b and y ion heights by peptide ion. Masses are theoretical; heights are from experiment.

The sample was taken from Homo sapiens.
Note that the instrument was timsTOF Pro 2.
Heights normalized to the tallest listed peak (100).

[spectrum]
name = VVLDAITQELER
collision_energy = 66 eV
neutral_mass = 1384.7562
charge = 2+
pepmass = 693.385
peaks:
picco 1286.695: 33 <y11>; picco 1187.627: 77 <y10>; picco 1074.543: 77 <y9>; picco 959.516: 100 <y8>; picco 888.479: 59 <y7>;
picco 775.394: 87 <y6>; picco 674.347: 66 <y5>; picco 546.288: 74 <y4>; picco 498.292: 40 <b5>; picco 417.246: 31 <y3>;
picco 304.162: 30 <y2>; picco 199.144: 79 <b2>; picco 175.119: 33 <y1>

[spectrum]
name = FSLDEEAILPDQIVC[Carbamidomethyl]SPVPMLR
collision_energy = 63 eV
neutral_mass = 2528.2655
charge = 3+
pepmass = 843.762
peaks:
picco 1511.771: 44 <y13>; picco 1358.647: 70 <b12>; picco 1230.589: 16 <b11>; picco 1171.633: 9 <y10>; picco 1115.562: 12 <b10>;
picco 1058.549: 48 <y9>; picco 1018.509: 8 <b9>; picco 959.480: 62 <y8>; picco 905.425: 20 <b8>; picco 799.449: 81 <y7>;
picco 792.341: 57 <b7>; picco 756.389: 47 <y13^2>; picco 712.417: 53 <y6>; picco 516.296: 88 <y4>; picco 419.243: 53 <y3>;
picco 235.108: 52 <b2>; picco 175.119: 100 <y1>

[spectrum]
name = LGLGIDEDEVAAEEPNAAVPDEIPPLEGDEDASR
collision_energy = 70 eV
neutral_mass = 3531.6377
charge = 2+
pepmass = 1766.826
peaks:
picco 1994.930: 5 <y19>; picco 1893.908: 12 <b19>; picco 1880.887: 8 <y18>; picco 1809.850: 10 <y17>; picco 1794.839: 11 <b18>;
picco 1738.813: 7 <y16>; picco 1723.802: 3 <b17>; picco 1652.765: 24 <b16>; picco 1639.745: 42 <y15>; picco 1542.692: 14 <y14>;
picco 1538.722: 11 <b15>; picco 1441.669: 10 <b14>; picco 1427.665: 24 <y13>; picco 1312.627: 16 <b13>; picco 1298.622: 11 <y12>;
picco 1185.538: 100 <y11>; picco 1183.584: 19 <b12>; picco 1112.547: 14 <b11>; picco 1088.485: 31 <y10>; picco 1041.510: 25 <b10>;
picco 942.441: 12 <b9>; picco 878.349: 20 <y8>; picco 813.399: 15 <b8>; picco 749.306: 30 <y7>; picco 698.372: 12 <b7>;
picco 692.285: 17 <y6>; picco 577.258: 39 <y5>; picco 569.329: 6 <b6>; picco 454.302: 6 <b5>; picco 448.215: 18 <y4>;
picco 341.218: 22 <b4>; picco 333.188: 9 <y3>; picco 262.151: 21 <y2>; picco 175.119: 22 <y1>

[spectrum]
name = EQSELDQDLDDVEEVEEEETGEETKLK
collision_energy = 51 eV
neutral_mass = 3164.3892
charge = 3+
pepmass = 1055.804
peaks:
picco 1877.886: 40 <y16>; picco 1778.818: 41 <y15>; picco 1520.733: 18 <y13>; picco 1421.664: 36 <y12>; picco 1292.622: 61 <y11>;
picco 1163.579: 67 <y10>; picco 1058.464: 50 <b9>; picco 1034.536: 35 <y9>; picco 945.380: 64 <b8>; picco 905.494: 77 <y8>;
picco 830.353: 36 <b7>; picco 804.446: 76 <y7>; picco 747.425: 23 <y6>; picco 618.382: 61 <y5>; picco 489.340: 100 <y4>;
picco 474.183: 64 <b4>; picco 388.292: 81 <y3>; picco 345.140: 66 <b3>; picco 258.108: 77 <b2>; picco 147.113: 80 <y1>

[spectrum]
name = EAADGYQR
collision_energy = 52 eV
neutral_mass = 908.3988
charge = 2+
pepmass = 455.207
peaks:
picco 780.363: 17 <y7>; picco 709.326: 9 <y6>; picco 638.289: 47 <y5>; picco 523.262: 100 <y4>; picco 466.241: 34 <y3>;
picco 303.178: 48 <y2>; picco 175.119: 50 <y1>

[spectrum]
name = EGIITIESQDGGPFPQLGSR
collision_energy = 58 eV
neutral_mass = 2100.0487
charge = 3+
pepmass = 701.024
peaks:
picco 1474.692: 34 <y14>; picco 1345.650: 15 <y13>; picco 1297.627: 13 <b13>; picco 1200.574: 32 <b12>; picco 1130.559: 26 <y11>;
picco 1015.532: 26 <y10>; picco 958.510: 58 <y9>; picco 901.489: 89 <y8>; picco 901.458: 26 <y17^2>; picco 844.916: 33 <y16^2>;
picco 843.446: 55 <b8>; picco 804.436: 35 <y7>; picco 673.328: 20 <y13^2>; picco 657.368: 100 <y6>; picco 629.812: 31 <y12^2>;
picco 627.371: 43 <b6>; picco 560.315: 40 <y5>; picco 514.287: 34 <b5>; picco 508.270: 27 <y10^2>; picco 451.248: 44 <y8^2>;
picco 432.257: 35 <y4>; picco 413.239: 35 <b4>; picco 402.722: 37 <y7^2>; picco 329.188: 15 <y6^2>; picco 319.172: 51 <y3>;
picco 300.155: 31 <b3>; picco 262.151: 39 <y2>; picco 187.071: 37 <b2>; picco 175.119: 26 <y1>

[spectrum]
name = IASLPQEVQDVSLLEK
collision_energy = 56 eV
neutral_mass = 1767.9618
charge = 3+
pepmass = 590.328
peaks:
picco 1384.732: 5 <y12>; picco 1287.679: 18 <y11>; picco 1159.620: 25 <y10>; picco 1030.578: 55 <y9>; picco 931.509: 45 <y8>;
picco 803.451: 97 <y7>; picco 739.398: 35 <b7>; picco 692.870: 39 <y12^2>; picco 688.424: 34 <y6>; picco 610.356: 37 <b6>;
picco 589.356: 100 <y5>; picco 502.324: 30 <y4>; picco 482.297: 25 <b5>; picco 389.239: 51 <y3>; picco 385.245: 34 <b4>;
picco 276.155: 69 <y2>; picco 272.160: 91 <b3>; picco 185.128: 40 <b2>

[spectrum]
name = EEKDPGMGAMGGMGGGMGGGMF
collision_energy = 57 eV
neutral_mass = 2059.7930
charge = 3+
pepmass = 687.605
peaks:
picco 1462.576: 26 <b16>; picco 1462.540: 10 <y17>; picco 1405.554: 9 <b15>; picco 1348.533: 41 <b14>; picco 1291.512: 9 <b13>;
picco 1217.457: 82 <y14>; picco 1160.471: 58 <b12>; picco 1146.420: 31 <y13>; picco 1046.428: 59 <b10>; picco 966.383: 55 <y21^2>;
picco 915.388: 45 <b9>; picco 901.336: 59 <y10>; picco 882.844: 100 <b20^2>; picco 854.333: 71 <b19^2>; picco 844.351: 38 <b8>;
picco 787.329: 82 <b7>; picco 770.296: 25 <y9>; picco 713.275: 62 <y8>; picco 656.289: 46 <b6>; picco 656.253: 47 <y7>;
picco 599.232: 56 <y6>; picco 552.228: 78 <b11^2>; picco 502.214: 46 <b4>; picco 468.191: 64 <y5>; picco 387.187: 65 <b3>;
picco 297.127: 43 <y2>; picco 259.092: 70 <b2>

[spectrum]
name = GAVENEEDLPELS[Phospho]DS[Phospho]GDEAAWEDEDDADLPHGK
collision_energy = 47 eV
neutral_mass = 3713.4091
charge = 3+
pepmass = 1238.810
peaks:
picco 1597.677: 18 <y14>; picco 1526.639: 9 <y13>; picco 1340.560: 21 <y12>; picco 1296.595: 11 <b12>; picco 1211.517: 45 <y11>;
picco 1096.491: 24 <y10>; picco 967.448: 40 <y9>; picco 852.421: 48 <y8>; picco 844.332: 24 <b8>; picco 834.860: 52 <y15^2>;
picco 737.394: 36 <y7>; picco 729.305: 37 <b7>; picco 666.357: 26 <y6>; picco 600.262: 37 <b6>; picco 551.330: 35 <y5>;
picco 471.220: 35 <b5>; picco 438.246: 100 <y4>; picco 204.134: 39 <y2>; picco 147.113: 54 <y1>

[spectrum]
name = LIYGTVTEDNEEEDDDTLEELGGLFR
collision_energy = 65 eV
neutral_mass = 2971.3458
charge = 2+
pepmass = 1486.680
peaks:
picco 1980.867: 25 <y17>; picco 1866.824: 36 <y16>; picco 1737.781: 10 <y15>; picco 1608.739: 62 <y14>; picco 1608.691: 74 <b14>;
picco 1479.696: 30 <y13>; picco 1364.669: 39 <y12>; picco 1249.642: 22 <y11>; picco 1134.615: 26 <y10>; picco 1033.568: 53 <y9>;
picco 920.484: 85 <y8>; picco 791.441: 38 <y7>; picco 662.398: 67 <y6>; picco 549.314: 79 <y5>; picco 548.308: 100 <b5>;
picco 492.293: 40 <y4>; picco 435.271: 49 <y3>; picco 390.239: 56 <b3>; picco 322.187: 62 <y2>; picco 175.119: 94 <y1>

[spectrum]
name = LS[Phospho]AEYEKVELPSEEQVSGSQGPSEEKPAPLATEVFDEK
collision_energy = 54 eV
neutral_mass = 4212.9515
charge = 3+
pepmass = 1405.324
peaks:
picco 1943.960: 22 <y18>; picco 1911.862: 23 <b16>; picco 1886.938: 20 <y17>; picco 1789.885: 41 <y16>; picco 1724.806: 36 <b32^2>;
picco 1721.349: 57 <y32^2>; picco 1657.302: 31 <y31^2>; picco 1607.767: 40 <y30^2>; picco 1573.811: 14 <y14>; picco 1543.246: 54 <y29^2>;
picco 1486.704: 100 <y28^2>; picco 1444.768: 11 <y13>; picco 1394.662: 73 <y26^2>; picco 1339.618: 40 <b11>; picco 1330.140: 73 <y25^2>;
picco 1316.673: 59 <y12>; picco 1265.619: 46 <y24^2>; picco 1242.565: 41 <b10>; picco 1219.620: 44 <y11>; picco 1201.590: 28 <y23^2>;
picco 1152.056: 85 <y22^2>; picco 1148.583: 63 <y10>; picco 1129.481: 22 <b9>; picco 1108.540: 24 <y21^2>; picco 1036.513: 48 <y19^2>;
picco 1000.439: 31 <b8>; picco 972.483: 44 <y18^2>; picco 943.973: 79 <y17^2>; picco 938.447: 60 <y8>; picco 867.409: 54 <y7>;
picco 773.275: 21 <b6>; picco 766.362: 46 <y6>; picco 722.888: 68 <y13^2>; picco 670.313: 52 <b11^2>; picco 644.233: 55 <b5>;
picco 637.319: 48 <y5>; picco 538.251: 54 <y4>; picco 481.169: 68 <b4>; picco 391.182: 67 <y3>; picco 147.113: 77 <y1>

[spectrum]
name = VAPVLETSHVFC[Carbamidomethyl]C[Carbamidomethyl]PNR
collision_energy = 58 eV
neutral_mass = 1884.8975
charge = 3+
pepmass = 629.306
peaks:
picco 1519.678: 25 <y12>; picco 1406.594: 32 <y11>; picco 1277.551: 18 <y10>; picco 1180.636: 33 <b11>; picco 1176.504: 24 <y9>;
picco 1089.472: 6 <y8>; picco 952.413: 33 <y7>; picco 853.344: 100 <y6>; picco 809.877: 57 <y13^2>; picco 760.343: 47 <y12^2>;
picco 706.276: 28 <y5>; picco 639.279: 21 <y10^2>; picco 588.755: 42 <y9^2>; picco 546.245: 52 <y4>; picco 545.240: 49 <y8^2>;
picco 517.287: 39 <b10^2>; picco 476.710: 41 <y7^2>; picco 427.176: 24 <y6^2>; picco 386.215: 24 <y3>; picco 175.119: 37 <y1>